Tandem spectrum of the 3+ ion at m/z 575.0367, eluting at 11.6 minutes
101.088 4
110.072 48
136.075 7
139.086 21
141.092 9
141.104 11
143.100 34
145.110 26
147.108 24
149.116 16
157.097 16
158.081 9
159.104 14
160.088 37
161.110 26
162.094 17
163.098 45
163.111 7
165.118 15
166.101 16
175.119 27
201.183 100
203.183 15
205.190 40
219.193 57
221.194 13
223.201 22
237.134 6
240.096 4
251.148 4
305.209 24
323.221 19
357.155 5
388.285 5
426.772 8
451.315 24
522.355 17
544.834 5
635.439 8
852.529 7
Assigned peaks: 451.315 = y1 +K(+304.21), 522.355 = y2 +A, 635.439 = y3 +L, 852.529 = b2 +(+304.21)-K(+304.21)D, 426.772 = b2²⁺, 544.834 = b4²⁺ +VH, 110.072 = immonium H, 305.209 = whole tag
Suggested sequence: (+304.21)-K(+304.21)DVHLAK(+304.21)
Confidence: probable, 90%
Not ruled out: none
Mods: an iTRAQ 8-plex tag on the N-terminus, an iTRAQ 8-plex tag on K1 and an iTRAQ 8-plex tag on K7 | Error: -2.2 ppm | Intensity explained: 17% | Backbone bonds with an ion: 4 of 6 | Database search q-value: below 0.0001 | From protein: Ribosomal protein S10 (A0A3Q1EUW5) | Residues: 25-31 | Species: Acanthochromis polyacanthus | Neutral mass: 1722.088 Da | Stretches of unproven order: K1-D2, V3-H4

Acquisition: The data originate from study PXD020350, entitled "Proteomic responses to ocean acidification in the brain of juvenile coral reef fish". The sample derives from Acanthochromis polyacanthus. Sample details: material: whole brain; time: juvenile, 5 weeks old; extract: protein, tryptic peptides, SCX fractionated; mixed channels: control and elevated CO2 (short-term, long-term, inter-generational) for sensitive and tolerant parental phenotypes. Digestion: trypsin. Instrument for these spectra: Q Exactive HF.